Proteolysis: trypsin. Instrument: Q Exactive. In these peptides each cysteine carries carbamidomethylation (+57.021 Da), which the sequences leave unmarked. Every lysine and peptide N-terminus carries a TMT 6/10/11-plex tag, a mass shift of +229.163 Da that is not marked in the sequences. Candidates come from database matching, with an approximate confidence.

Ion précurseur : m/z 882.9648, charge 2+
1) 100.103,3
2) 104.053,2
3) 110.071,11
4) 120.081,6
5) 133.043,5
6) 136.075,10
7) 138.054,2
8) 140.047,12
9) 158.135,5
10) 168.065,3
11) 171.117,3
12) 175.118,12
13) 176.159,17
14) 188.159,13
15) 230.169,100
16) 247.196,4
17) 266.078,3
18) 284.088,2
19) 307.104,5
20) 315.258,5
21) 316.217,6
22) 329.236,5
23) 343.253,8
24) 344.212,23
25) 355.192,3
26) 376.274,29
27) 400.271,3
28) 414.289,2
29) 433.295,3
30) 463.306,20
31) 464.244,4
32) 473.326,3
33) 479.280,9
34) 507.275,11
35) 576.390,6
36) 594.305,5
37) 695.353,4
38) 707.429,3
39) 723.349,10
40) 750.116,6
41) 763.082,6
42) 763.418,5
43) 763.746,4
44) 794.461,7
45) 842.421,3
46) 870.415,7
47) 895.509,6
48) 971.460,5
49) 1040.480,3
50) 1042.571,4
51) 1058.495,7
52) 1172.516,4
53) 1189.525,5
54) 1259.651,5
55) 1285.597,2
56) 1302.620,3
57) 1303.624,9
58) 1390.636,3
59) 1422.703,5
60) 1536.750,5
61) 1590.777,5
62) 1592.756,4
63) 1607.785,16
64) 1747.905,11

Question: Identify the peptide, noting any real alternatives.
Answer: {"NYSEFTSMISK": "near certain"}

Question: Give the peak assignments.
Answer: y(1) 376.274; y(2) 463.306; y(3) 576.390; y(4) 707.429; y(5) 794.461; y(6) 895.509; y(7) 1042.571; b(1) 344.212; b(2) 507.275; b(3) 594.305; b(4) 723.349; b(5) 870.415; b(6) 971.460; b(7) 1058.495; b(8) 1189.525; b(9) 1302.620; b(7)-H2O 1040.480; b(8)-NH3 1172.516; b(9)-NH3 1285.597; a(1) 316.217; a(2) 479.280; a(4) 695.353; a(5) 842.421; imm. M 104.053; imm. F 120.081; imm. Y 136.075; cleaved tag 230.169

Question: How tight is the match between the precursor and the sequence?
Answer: The calculated m/z comes out at 882.9658, for an error of -1.1 ppm.